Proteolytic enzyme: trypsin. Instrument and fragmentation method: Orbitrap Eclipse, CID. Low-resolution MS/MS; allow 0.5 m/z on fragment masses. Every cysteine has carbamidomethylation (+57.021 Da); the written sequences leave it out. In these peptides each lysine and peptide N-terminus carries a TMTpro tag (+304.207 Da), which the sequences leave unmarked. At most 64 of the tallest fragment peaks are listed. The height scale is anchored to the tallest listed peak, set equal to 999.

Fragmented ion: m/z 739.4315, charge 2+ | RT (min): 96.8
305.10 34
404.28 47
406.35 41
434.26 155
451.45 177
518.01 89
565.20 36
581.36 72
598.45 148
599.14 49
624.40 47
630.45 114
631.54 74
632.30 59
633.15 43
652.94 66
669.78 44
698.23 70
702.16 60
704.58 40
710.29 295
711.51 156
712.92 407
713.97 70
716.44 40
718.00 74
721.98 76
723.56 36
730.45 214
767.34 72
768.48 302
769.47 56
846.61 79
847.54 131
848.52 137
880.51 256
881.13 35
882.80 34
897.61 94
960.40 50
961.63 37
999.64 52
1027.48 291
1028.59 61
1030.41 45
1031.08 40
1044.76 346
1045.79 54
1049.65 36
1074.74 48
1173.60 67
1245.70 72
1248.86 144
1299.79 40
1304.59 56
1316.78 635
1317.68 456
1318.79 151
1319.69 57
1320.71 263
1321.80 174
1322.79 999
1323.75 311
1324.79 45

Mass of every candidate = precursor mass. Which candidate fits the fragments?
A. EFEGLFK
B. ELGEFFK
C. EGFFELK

A

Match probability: 0.99
Peak identities: 1044.76 y6, 768.48 y4, 710.29 b3, 1027.48 b6, 880.51 b5, 730.45 parent-H2O²⁺, 451.45 y1, 711.51 y3, 434.26 b1, 598.45 y2, 897.61 y5, 767.34 b4, 1028.59 b6 13C, 769.47 y4 13C, 1045.79 y6 13C, 999.64 a6, 406.35 a1